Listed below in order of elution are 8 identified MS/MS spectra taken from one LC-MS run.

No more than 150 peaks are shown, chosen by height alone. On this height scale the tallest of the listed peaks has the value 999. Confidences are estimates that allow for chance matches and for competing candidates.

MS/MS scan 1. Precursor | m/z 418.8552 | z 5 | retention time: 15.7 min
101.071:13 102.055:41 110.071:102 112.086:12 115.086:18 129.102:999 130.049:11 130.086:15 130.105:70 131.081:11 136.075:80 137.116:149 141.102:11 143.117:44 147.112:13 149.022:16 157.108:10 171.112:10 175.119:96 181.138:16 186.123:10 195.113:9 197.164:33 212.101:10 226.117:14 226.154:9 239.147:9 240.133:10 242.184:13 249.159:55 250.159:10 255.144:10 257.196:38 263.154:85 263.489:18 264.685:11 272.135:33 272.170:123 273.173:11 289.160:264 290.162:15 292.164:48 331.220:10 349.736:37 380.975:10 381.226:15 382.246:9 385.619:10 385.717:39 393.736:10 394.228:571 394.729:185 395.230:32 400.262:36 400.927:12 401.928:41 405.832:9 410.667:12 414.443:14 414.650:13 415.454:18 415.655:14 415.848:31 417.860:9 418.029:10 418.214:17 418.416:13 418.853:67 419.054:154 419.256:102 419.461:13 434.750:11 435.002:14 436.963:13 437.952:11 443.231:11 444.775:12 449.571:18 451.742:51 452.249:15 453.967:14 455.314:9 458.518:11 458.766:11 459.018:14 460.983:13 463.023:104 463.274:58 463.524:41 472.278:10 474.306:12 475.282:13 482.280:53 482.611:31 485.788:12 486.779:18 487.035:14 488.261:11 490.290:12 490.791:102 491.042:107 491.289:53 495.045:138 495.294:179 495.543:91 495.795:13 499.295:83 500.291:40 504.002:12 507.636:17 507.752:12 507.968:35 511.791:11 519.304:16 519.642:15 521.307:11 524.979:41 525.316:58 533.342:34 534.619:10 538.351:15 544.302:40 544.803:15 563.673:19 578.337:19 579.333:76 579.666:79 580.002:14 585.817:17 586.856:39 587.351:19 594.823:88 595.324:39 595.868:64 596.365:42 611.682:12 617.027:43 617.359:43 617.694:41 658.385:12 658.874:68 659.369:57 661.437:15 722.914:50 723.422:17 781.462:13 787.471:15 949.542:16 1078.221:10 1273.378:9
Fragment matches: 175.12 y1 | 289.16 y2 | 394.23 y6++ | 263.15 y6+++ | 451.74 y7++ | 544.30 y9++ | 594.82 y10++ | 658.87 y11++ | 722.91 y12++ | 482.28 y12+++ | 524.98 y13+++ | 579.33 y14+++ | 617.03 y15+++ | 242.18 b2 | 157.11 y1-H2O | 272.14 y2-NH3 | 385.72 y6-NH3++ | 443.23 y7-NH3++ | 585.82 y10-H2O++ | 415.45 precursor-NH3^5 | 418.85 precursor^5 | 499.30 internal KDVR | 533.34 internal KLYK | 112.09 imm(R-NH3) | 136.08 imm(Y) | 263.49 y6+++ isotope | 290.16 y2 isotope | 394.73 y6++ isotope | 395.23 y6++ 2nd isotope | 415.66 precursor-NH3^5 isotope | 419.05 precursor^5 isotope | 419.26 precursor^5 2nd isotope | 419.46 precursor^5 3rd isotope | 482.61 y12+++ isotope | 525.32 y13+++ isotope | 544.80 y9++ isotope | 579.67 y14+++ isotope | 580.00 y14+++ 2nd isotope | 595.32 y10++ isotope | 617.36 y15+++ isotope | 617.69 y15+++ 2nd isotope | 723.42 y12++ isotope
Potential peptides:
1. IKLYKKKTGKDVRKDNR, high
Mass error: -4.2 ppm

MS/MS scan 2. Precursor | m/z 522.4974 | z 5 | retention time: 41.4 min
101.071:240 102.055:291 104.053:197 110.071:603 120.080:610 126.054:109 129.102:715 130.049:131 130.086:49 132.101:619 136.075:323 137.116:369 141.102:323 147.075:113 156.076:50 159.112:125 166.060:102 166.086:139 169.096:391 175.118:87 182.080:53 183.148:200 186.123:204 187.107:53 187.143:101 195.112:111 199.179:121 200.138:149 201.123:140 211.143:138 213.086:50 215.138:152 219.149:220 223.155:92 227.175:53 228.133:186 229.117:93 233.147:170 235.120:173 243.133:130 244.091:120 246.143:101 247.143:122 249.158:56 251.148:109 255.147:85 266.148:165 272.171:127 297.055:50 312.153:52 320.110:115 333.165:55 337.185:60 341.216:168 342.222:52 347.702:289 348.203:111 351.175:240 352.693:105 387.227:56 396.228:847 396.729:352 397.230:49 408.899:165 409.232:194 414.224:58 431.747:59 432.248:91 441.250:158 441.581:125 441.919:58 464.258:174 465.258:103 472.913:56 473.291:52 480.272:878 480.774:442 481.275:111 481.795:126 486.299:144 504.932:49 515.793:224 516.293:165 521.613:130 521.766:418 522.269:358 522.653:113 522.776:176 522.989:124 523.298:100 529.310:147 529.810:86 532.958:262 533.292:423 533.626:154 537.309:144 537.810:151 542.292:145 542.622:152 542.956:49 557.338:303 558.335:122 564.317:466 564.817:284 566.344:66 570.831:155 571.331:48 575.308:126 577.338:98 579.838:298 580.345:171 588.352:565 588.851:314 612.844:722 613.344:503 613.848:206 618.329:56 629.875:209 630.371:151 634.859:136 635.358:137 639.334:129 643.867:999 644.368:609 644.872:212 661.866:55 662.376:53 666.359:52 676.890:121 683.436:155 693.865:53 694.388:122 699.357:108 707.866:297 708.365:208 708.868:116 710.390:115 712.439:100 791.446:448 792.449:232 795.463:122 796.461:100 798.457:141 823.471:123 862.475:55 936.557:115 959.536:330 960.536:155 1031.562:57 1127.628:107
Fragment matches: 175.12 y1 | 272.17 y2 | 486.30 y4 | 557.34 y5 | 694.39 y6 | 347.70 y6++ | 791.45 y7 | 396.23 y7++ | 862.48 y8 | 431.75 y8++ | 959.54 y9 | 480.27 y9++ | 515.79 y10++ | 1127.63 y11 | 564.32 y11++ | 612.84 y12++ | 408.90 y12+++ | 441.25 y13+++ | 351.18 b3 | 464.26 b4 | 577.34 b5 | 529.31 b9++ | 579.84 b10++ | 643.87 b11++ | 255.15 y2-NH3 | 387.23 y7-H2O++ | 333.17 b3-H2O | 570.83 b10-H2O++ | 634.86 b11-H2O++ | 635.36 b11-NH3++ | 186.12 a2 | 141.10 internal PA-CO | 169.10 internal PA | 183.15 internal LP-CO | 187.14 internal TL-CO | 195.11 internal PP | 199.18 internal II-CO | 211.14 internal LP | 215.14 internal TL | 223.16 internal HI-CO | 227.18 internal II | 235.12 internal PH | 251.15 internal HI | 266.15 internal PPA | 337.19 internal PAPA | 101.07 imm(Q) | 110.07 imm(H) | 348.20 y6++ isotope | 396.73 y7++ isotope | 397.23 y7++ 2nd isotope | 409.23 y12+++ isotope | 432.25 y8++ isotope | 441.58 y13+++ isotope | 441.92 y13+++ 2nd isotope | 465.26 b4 isotope | 480.77 y9++ isotope | 481.28 y9++ 2nd isotope | 516.29 y10++ isotope | 529.81 b9++ isotope | 564.82 y11++ isotope | 571.33 b10-H2O++ isotope | 580.35 b10++ isotope | 613.34 y12++ isotope | 613.85 y12++ 2nd isotope | 644.37 b11++ isotope | 644.87 b11++ 2nd isotope | 792.45 y7 isotope | 960.54 y9 isotope
Potential peptides:
1. NVHIILRPNTQPPPAPAPHATLPR via the M+1 peak, fairly high

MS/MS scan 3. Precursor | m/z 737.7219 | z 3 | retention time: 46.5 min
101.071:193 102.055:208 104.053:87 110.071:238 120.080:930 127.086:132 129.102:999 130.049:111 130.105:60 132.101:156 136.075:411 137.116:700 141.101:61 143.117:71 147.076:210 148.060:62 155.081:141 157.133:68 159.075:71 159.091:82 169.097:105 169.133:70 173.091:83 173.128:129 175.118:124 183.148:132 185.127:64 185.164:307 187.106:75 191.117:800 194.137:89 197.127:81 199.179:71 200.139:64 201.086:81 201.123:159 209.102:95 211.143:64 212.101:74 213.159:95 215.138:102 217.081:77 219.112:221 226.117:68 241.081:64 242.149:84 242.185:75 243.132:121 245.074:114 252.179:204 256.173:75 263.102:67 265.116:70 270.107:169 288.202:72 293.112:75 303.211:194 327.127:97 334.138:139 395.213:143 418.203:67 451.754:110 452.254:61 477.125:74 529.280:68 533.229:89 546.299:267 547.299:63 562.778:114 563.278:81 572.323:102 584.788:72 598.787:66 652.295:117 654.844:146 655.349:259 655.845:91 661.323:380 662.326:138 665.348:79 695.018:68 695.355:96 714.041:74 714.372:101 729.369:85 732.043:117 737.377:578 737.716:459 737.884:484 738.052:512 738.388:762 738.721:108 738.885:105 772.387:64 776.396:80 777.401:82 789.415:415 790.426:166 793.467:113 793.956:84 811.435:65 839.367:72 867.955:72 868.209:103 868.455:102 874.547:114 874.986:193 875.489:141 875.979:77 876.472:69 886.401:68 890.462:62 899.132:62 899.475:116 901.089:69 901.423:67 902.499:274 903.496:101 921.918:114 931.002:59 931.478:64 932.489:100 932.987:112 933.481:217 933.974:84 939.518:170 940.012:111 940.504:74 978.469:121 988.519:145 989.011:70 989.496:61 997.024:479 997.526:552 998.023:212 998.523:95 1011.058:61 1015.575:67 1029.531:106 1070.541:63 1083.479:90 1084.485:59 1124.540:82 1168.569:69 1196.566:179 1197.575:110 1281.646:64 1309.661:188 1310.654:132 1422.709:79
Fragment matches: 303.21 y2 | 546.30 y4 | 661.32 y5 | 789.42 y6 | 395.21 y6++ | 902.50 y7 | 451.75 y7++ | 1015.58 y8 | 793.47 y13++ | 874.99 y14++ | 939.52 y15++ | 997.02 y16++ | 1070.54 y17++ | 714.04 y17+++ | 219.11 b2 | 334.14 b3 | 839.37 b7 | 1083.48 b9 | 1196.57 b10 | 598.79 b10++ | 1309.66 b11 | 129.10 y1-H2O | 772.39 y6-NH3 | 931.00 y15-NH3++ | 988.52 y16-NH3++ | 191.12 a2 | 1168.57 a10 | 732.04 precursor-NH3+++ | 737.72 precursor+++ | 101.07 imm(Q) | 102.06 imm(E) | 120.08 imm(F) | 136.08 imm(Y) | 130.11 y1-H2O isotope | 452.25 y7++ isotope | 547.30 y4 isotope | 662.33 y5 isotope | 714.37 y17+++ isotope | 738.05 precursor+++ isotope | 738.39 precursor+++ 2nd isotope | 738.72 precursor+++ 3rd isotope | 875.49 y14++ isotope | 903.50 y7 isotope | 940.01 y15++ isotope | 997.53 y16++ isotope | 998.02 y16++ 2nd isotope | 998.52 y16++ 3rd isotope | 1084.49 b9 isotope | 1197.58 b10 isotope | 1310.65 b11 isotope
Potential peptides:
1. AFDEYGRPFLIIKDQDRK, high
Mass error: -2.0 ppm

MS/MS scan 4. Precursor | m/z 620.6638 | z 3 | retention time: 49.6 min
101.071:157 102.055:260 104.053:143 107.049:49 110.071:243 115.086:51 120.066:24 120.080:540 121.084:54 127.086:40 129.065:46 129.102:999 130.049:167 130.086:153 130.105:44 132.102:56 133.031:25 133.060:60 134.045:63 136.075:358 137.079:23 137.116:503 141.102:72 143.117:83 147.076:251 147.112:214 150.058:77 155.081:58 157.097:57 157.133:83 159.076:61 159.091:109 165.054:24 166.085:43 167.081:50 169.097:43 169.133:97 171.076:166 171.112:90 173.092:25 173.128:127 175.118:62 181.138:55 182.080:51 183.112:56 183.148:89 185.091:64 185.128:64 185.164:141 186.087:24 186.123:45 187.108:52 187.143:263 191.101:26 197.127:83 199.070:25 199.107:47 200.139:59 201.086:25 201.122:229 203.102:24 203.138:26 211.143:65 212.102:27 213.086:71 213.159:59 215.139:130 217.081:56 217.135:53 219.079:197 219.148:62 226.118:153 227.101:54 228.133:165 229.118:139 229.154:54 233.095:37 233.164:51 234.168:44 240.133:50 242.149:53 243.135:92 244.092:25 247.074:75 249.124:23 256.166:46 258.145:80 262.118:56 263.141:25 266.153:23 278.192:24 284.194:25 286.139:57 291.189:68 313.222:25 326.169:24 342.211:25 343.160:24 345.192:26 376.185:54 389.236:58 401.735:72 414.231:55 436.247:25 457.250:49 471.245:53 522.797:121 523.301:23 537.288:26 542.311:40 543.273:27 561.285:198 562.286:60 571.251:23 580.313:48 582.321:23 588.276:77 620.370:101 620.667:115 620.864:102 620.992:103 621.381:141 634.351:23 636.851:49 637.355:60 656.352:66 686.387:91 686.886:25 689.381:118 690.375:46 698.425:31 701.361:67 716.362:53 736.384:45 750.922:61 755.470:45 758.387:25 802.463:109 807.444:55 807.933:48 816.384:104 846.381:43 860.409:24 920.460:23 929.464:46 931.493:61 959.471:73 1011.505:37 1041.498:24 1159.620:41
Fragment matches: 147.11 y1 | 389.24 y3 | 561.29 y5 | 689.38 y6 | 345.19 y6++ | 802.46 y7 | 401.74 y7++ | 931.49 y8 | 522.80 y9++ | 1159.62 y10 | 580.31 y10++ | 636.85 y11++ | 686.39 y12++ | 807.44 y14++ | 582.32 y15+++ | 247.07 b2 | 588.28 b5 | 701.36 b6 | 816.38 b7 | 929.46 b8 | 736.38 b13++ | 129.10 y1-H2O | 130.09 y1-NH3 | 258.15 y2-H2O | 543.27 y5-H2O | 457.25 y8-H2O++ | 571.25 b5-NH3 | 1041.50 b9-NH3 | 219.08 a2 | 286.14 internal GDI | 342.21 internal NKV | 414.23 internal LKGD | 471.25 internal LDLE | 102.06 imm(E) | 104.05 imm(M) | 130.11 y1-H2O isotope | 523.30 y9++ isotope | 562.29 y5 isotope | 637.36 y11++ isotope | 686.89 y12++ isotope
Potential peptides:
1. DMNKVLDLELKGDIEK, high
Mass error: -0.8 ppm

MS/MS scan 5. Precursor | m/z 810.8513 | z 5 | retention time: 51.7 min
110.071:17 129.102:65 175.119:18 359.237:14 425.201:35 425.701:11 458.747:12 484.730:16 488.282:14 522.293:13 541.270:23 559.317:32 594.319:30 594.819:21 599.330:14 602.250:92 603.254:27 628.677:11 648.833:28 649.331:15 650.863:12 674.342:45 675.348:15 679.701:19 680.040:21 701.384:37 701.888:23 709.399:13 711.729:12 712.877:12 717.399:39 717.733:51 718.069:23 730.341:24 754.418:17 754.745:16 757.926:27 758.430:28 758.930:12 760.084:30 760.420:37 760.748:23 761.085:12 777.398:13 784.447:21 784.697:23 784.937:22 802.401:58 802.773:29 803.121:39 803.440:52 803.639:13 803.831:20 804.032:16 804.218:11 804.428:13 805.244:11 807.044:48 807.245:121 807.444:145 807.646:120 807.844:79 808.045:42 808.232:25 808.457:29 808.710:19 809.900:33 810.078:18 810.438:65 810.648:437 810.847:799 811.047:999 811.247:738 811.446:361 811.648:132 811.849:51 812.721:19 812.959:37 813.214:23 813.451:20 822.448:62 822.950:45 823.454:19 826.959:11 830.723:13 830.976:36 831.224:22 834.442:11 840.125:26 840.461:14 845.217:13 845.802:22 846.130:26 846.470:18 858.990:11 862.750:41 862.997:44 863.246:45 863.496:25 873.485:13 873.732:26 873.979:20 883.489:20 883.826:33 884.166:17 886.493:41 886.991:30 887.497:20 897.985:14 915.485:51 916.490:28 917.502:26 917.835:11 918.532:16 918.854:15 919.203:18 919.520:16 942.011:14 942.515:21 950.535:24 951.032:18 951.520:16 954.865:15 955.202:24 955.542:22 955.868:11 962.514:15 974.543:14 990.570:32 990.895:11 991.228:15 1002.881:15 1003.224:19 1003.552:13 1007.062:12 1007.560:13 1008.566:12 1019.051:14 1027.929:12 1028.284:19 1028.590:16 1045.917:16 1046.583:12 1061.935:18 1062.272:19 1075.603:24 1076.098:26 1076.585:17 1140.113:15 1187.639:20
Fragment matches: 175.12 y1 | 359.24 y3 | 488.28 y4 | 559.32 y5 | 674.34 y6 | 802.40 y7 | 915.49 y8 | 522.29 y9++ | 1187.64 y11 | 594.32 y11++ | 650.86 y12++ | 701.38 y13++ | 757.93 y14++ | 822.45 y15++ | 886.49 y16++ | 950.54 y17++ | 1007.06 y18++ | 709.40 y19+++ | 918.53 y24+++ | 1027.93 y27+++ | 602.25 b6 | 730.34 b7 | 484.73 b9++ | 541.27 b10++ | 648.83 b12++ | 712.88 b13++ | 777.40 b14++ | 897.99 b16++ | 962.51 b17++ | 1019.05 b18++ | 679.70 b18+++ | 1075.60 b19++ | 717.40 b19+++ | 760.08 b20+++ | 802.77 b21+++ | 845.80 b22+++ | 883.49 b23+++ | 954.87 b25+++ | 1002.88 b27+++ | 813.45 y15-H2O++ | 942.01 y17-NH3++ | 425.20 b8-H2O++ | 807.04 precursor-H2O^5 | 807.25 precursor-NH3^5 | 810.65 precursor^5 | 110.07 imm(H) | 425.70 b8-H2O++ isotope | 594.82 y11++ isotope | 603.25 b6 isotope | 649.33 b12++ isotope | 675.35 y6 isotope | 680.04 b18+++ isotope | 701.89 y13++ isotope | 717.73 b19+++ isotope | 718.07 b19+++ 2nd isotope | 758.43 y14++ isotope | 758.93 y14++ 2nd isotope | 760.42 b20+++ isotope | 760.75 b20+++ 2nd isotope | 761.09 b20+++ 3rd isotope | 807.44 precursor-NH3^5 isotope | 807.65 precursor-NH3^5 2nd isotope | 807.84 precursor-NH3^5 3rd isotope | 810.85 precursor^5 isotope | 811.05 precursor^5 2nd isotope | 811.25 precursor^5 3rd isotope | 822.95 y15++ isotope | 823.45 y15++ 2nd isotope | 846.13 b22+++ isotope | 846.47 b22+++ 2nd isotope | 883.83 b23+++ isotope | 884.17 b23+++ 2nd isotope | 886.99 y16++ isotope | 887.50 y16++ 2nd isotope | 916.49 y8 isotope | 942.52 y17-NH3++ isotope | 951.03 y17++ isotope | 955.20 b25+++ isotope | 955.54 b25+++ 2nd isotope | 955.87 b25+++ 3rd isotope | 1007.56 y18++ isotope | 1076.10 b19++ isotope
Potential peptides:
1. SGREGDKHTLSKKELKELIQKELTIGSKLQDAEIAR via the M+1 peak, fairly high

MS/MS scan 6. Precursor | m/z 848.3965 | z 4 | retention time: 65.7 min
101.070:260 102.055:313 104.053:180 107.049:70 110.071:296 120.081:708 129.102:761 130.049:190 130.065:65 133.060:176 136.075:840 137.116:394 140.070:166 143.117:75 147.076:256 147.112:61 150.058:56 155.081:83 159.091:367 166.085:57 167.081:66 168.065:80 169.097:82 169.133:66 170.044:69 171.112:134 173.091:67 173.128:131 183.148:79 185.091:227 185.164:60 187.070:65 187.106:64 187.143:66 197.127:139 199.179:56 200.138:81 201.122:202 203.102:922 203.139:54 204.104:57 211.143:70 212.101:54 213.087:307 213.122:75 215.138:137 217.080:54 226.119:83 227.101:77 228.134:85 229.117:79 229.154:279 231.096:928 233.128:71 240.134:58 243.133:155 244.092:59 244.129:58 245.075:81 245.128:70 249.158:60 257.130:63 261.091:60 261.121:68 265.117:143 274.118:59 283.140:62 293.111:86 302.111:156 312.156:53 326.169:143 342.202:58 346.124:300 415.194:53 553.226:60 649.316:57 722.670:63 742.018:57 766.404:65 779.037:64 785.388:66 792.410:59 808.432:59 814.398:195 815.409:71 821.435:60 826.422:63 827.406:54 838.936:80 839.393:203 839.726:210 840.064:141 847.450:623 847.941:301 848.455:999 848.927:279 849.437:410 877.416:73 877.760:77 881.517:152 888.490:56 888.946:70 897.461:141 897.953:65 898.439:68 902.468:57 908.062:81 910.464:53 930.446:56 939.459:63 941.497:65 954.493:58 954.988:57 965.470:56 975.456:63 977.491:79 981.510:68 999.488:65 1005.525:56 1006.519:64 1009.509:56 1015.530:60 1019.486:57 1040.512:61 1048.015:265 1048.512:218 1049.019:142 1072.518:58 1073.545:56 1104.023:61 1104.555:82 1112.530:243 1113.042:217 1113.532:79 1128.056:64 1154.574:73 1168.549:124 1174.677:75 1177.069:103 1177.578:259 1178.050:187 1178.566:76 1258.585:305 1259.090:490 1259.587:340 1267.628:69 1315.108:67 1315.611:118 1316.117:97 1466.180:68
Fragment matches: 147.11 y1 | 649.32 y5 | 1005.53 y8 | 897.46 y15++ | 1048.02 y18++ | 1112.53 y19++ | 742.02 y19+++ | 1177.07 y20++ | 1258.59 y21++ | 839.39 y21+++ | 231.10 b2 | 129.10 y1-H2O | 261.12 y2-NH3 | 888.95 y15-NH3++ | 1104.02 y19-NH3++ | 1168.55 y20-NH3++ | 213.09 b2-H2O | 203.10 a2 | 346.12 internal TED | 415.19 internal DWL | 101.07 imm(Q) | 102.06 imm(E) | 104.05 imm(M) | 136.08 imm(Y) | 159.09 imm(W) | 204.10 a2 isotope | 839.73 y21+++ isotope | 840.06 y21+++ 2nd isotope | 1048.51 y18++ isotope | 1049.02 y18++ 2nd isotope | 1177.58 y20++ isotope | 1259.09 y21++ isotope | 1259.59 y21++ 2nd isotope
Potential peptides:
1. TETEDWLYEEGEDQAKQAYVDKLEELMK, fairly high
Mass error: +2.1 ppm

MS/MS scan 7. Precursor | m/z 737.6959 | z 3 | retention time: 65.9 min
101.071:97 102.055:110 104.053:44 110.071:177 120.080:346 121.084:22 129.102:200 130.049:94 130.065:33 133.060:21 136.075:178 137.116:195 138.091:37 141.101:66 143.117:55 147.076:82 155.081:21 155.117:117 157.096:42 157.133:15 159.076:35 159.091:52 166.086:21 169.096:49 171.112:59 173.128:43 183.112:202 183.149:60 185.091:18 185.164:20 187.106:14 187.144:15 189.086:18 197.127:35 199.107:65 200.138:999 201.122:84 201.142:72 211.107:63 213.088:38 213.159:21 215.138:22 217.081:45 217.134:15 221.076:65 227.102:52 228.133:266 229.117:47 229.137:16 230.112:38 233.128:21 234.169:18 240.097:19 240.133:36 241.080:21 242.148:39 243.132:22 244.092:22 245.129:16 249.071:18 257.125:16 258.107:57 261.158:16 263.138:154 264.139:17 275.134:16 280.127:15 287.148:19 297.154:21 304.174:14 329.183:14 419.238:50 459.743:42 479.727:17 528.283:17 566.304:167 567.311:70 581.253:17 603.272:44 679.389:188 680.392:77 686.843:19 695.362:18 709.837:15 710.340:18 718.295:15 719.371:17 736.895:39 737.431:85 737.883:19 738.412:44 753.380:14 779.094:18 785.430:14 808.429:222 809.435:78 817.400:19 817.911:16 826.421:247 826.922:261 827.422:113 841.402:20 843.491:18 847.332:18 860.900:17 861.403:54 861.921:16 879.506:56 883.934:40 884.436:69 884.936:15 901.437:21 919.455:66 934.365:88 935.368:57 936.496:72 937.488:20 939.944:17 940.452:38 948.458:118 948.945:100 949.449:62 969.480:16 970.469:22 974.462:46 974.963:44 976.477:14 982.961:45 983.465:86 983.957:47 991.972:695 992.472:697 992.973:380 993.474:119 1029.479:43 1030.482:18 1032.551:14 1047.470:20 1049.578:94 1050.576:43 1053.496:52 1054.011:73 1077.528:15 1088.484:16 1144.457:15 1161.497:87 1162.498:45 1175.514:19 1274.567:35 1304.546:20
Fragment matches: 166.09 y1 | 263.14 y2 | 419.24 y3 | 566.30 y4 | 679.39 y5 | 808.43 y6 | 936.50 y7 | 1049.58 y8 | 826.42 y13++ | 883.93 y14++ | 948.46 y15++ | 991.97 y16++ | 228.13 b2 | 1161.50 b10 | 581.25 b10++ | 1274.57 b11 | 974.46 b16++ | 245.13 y2-H2O | 919.46 y7-NH3 | 459.74 y7-H2O++ | 1032.55 y8-NH3 | 939.94 y15-NH3++ | 982.96 y16-H2O++ | 983.47 y16-NH3++ | 211.11 b2-NH3 | 297.15 b3-H2O | 200.14 a2 | 173.13 internal LS-CO | 183.11 internal LS-H2O | 189.09 internal SE-CO | 201.12 internal LS | 215.14 internal EL-CO | 217.08 internal SE | 229.12 internal DL | 230.11 internal QE-CO | 240.10 internal QE-H2O | 242.15 internal LQ | 243.13 internal EL | 258.11 internal QE | 261.16 internal LF | 304.17 internal FR | 101.07 imm(Q) | 102.06 imm(E) | 120.08 imm(F) | 121.08 imm(F) isotope | 201.14 a2 isotope | 229.14 b2 isotope | 264.14 y2 isotope | 567.31 y4 isotope | 680.39 y5 isotope | 809.44 y6 isotope | 826.92 y13++ isotope | 827.42 y13++ 2nd isotope | 884.44 y14++ isotope | 884.94 y14++ 2nd isotope | 940.45 y15-NH3++ isotope | 974.96 b16++ isotope | 992.47 y16++ isotope | 992.97 y16++ 2nd isotope | 993.47 y16++ 3rd isotope | 1050.58 y8 isotope | 1162.50 b10 isotope
Potential peptides:
1. NLSEDTRETDLQELFRPF via the M+1 peak, fairly high

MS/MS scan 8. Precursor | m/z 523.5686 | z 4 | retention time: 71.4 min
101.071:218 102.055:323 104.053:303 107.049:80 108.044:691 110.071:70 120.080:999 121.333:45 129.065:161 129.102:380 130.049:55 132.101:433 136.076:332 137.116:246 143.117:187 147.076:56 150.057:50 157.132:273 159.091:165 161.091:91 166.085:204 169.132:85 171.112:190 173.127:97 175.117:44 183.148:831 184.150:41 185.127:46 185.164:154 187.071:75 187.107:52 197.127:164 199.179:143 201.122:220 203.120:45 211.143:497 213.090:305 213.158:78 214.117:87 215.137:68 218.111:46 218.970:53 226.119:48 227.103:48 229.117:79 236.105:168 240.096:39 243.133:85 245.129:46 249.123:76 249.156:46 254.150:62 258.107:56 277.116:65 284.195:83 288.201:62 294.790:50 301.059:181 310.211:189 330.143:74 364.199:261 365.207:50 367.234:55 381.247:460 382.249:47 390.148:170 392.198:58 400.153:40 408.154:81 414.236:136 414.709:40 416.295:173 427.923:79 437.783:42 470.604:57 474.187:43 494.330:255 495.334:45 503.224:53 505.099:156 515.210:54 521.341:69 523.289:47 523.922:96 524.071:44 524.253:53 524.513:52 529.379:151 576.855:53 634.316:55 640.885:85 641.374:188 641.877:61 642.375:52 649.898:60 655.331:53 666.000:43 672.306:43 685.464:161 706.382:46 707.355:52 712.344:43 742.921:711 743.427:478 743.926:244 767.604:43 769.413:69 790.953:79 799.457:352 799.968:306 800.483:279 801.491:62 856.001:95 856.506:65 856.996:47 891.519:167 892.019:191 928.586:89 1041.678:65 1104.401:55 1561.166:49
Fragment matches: 175.12 y1 | 288.20 y2 | 416.30 y3 | 529.38 y4 | 685.46 y6 | 800.48 y7 | 928.59 y8 | 1041.68 y9 | 521.34 y9++ | 649.90 y11++ | 742.92 y13++ | 799.46 y14++ | 856.00 y15++ | 891.52 y16++ | 211.14 b2 | 310.21 b3 | 381.25 b4 | 494.33 b5 | 576.86 y10-H2O++ | 640.89 y11-H2O++ | 641.37 y11-NH3++ | 790.95 y14-NH3++ | 183.15 a2 | 284.20 internal LVA | 101.07 imm(Q) | 102.06 imm(E) | 184.15 a2 isotope | 382.25 b4 isotope | 495.33 b5 isotope | 641.88 y11-NH3++ isotope | 642.38 y11-NH3++ 2nd isotope | 743.43 y13++ isotope | 743.93 y13++ 2nd isotope | 801.49 y7 isotope | 856.51 y15++ isotope | 892.02 y16++ isotope
Potential peptides:
1. PLVAIIGEQELKDGVIKLR, high
Mass error: -0.5 ppm

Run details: Sample from Homo sapiens. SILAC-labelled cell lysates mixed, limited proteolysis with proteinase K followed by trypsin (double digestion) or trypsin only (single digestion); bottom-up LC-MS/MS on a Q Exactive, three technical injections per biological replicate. Conditions of this sample: material: cell lysate; method: SILAC, Q Exactive; silac pair: MCF-10A vs MCF-7. The spectra were recorded with HCD fragmentation.